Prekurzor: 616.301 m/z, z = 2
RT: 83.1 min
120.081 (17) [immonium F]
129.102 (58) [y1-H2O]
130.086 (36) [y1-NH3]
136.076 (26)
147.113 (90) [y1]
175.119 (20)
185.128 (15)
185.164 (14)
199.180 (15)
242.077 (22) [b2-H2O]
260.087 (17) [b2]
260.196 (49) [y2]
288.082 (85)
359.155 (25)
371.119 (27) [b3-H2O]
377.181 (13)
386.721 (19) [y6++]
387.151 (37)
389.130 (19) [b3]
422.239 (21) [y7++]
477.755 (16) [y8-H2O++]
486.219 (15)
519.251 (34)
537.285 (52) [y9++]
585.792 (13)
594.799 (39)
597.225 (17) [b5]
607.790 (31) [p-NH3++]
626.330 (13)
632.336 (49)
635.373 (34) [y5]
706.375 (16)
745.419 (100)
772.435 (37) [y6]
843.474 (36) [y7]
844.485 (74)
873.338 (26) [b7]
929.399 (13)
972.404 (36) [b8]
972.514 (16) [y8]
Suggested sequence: (carb)-DTEAHFEVLK
Confidence: 80%

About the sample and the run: Label-free metaproteomics of stool microbes from healthy volunteers and ulcerative colitis patients, run in parallel with 16S rRNA sequencing, to find proteins differing between the groups. A subset of samples was also enriched with a biotinylated fluorophosphonate probe to profile active serine hydrolases. Sample details: organism: human gut microbiota; material: fecal microbes (stool). The digestion used trypsin. Instrument used: Orbitrap Fusion. Fragmentation used: HCD.